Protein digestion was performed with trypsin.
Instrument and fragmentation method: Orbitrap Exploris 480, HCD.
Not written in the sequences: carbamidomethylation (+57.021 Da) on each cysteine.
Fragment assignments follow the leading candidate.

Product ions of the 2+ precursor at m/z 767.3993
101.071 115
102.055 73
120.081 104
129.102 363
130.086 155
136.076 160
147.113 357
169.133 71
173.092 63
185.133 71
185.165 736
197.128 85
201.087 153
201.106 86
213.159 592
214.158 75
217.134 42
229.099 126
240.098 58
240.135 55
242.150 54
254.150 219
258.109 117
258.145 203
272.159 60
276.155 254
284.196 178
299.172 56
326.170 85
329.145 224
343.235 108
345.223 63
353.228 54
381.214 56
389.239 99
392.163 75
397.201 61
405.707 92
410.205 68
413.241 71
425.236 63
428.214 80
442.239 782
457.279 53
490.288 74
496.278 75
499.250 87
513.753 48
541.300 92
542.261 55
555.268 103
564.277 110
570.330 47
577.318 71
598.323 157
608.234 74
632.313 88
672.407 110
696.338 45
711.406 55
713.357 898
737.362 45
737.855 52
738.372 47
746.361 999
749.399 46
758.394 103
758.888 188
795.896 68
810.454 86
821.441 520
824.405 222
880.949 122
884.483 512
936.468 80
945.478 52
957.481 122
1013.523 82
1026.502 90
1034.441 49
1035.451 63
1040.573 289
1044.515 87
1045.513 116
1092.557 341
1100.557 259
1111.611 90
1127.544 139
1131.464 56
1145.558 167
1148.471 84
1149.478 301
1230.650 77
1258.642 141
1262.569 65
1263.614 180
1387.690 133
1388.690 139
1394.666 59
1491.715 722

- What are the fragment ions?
  y1 +K 147.113
y2 +E 276.155
y3 +I 389.239
y4 +T 490.288
y5 +S 577.318
y7 +PF 821.441
y8 +D 936.468
y10 +GV 1092.557
b4 442.239
b7 +GVD 713.357
b8++ +P 405.707
b9 +F 957.481
b10 +S 1044.515
b11 +T 1145.558
b12 +I 1258.642
b13 +E 1387.690
y1-H2O 129.102
y1-NH3 130.086
y2-H2O 258.145
b7-NH3 696.338
b10-H2O 1026.502
b10-H2O++ 513.753
b11-H2O 1127.544
b11-H2O++ 564.277
a12 1230.650
precursor-H2O++ 758.394
precursor-NH3++ 758.888
internal GN[+0.9840]GV 329.145
immonium E 102.055
immonium F 120.081
b13 M+1 1388.690

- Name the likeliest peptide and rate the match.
  RLGN[+0.9840]GVDPFSTIEK, strong, 90%

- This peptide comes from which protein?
  Isoleucine--tRNA ligase (ileS, A0A6N2TT18, Bacteroides intestinalis), residues 693 to 706.